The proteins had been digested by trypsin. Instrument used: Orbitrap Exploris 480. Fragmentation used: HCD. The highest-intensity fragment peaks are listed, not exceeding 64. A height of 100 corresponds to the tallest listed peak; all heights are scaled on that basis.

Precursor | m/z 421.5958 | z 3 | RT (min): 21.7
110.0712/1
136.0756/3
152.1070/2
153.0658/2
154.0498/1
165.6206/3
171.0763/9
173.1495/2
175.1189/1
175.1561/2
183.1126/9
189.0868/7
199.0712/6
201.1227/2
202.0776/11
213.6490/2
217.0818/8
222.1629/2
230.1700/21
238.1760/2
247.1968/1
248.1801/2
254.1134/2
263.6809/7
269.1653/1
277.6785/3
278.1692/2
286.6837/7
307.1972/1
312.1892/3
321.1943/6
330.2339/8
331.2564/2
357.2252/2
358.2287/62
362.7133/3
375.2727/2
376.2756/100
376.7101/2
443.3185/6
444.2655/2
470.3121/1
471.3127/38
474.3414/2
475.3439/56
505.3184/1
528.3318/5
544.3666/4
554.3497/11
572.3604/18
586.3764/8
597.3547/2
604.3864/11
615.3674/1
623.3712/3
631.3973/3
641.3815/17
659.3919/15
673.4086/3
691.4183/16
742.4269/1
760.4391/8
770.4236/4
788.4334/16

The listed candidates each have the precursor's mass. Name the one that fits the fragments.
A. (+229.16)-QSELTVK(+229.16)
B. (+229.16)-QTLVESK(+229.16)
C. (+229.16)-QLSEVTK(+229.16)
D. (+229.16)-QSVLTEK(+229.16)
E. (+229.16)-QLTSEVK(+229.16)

(+229.16)-QLTSEVK(+229.16) (E).

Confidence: 99%
Assignments: 171.0763: internal TS-H2O | 189.0868: internal TS | 199.0712: internal SE-H2O | 217.0818: internal SE | 230.1700: tag ion | 238.1760: y2++ | 330.2339: a1 | 358.2287: b1 | 376.2756: y1 | 443.3185: a2 | 471.3127: b2 | 475.3439: y2 | 544.3666: a3 | 554.3497: b3-H2O | 572.3604: b3 | 586.3764: y3-H2O | 604.3864: y3 | 631.3973: a4 | 641.3815: b4-H2O | 659.3919: b4 | 673.4086: y4-H2O | 691.4183: y4 | 760.4391: a5 | 770.4236: b5-H2O | 788.4334: b5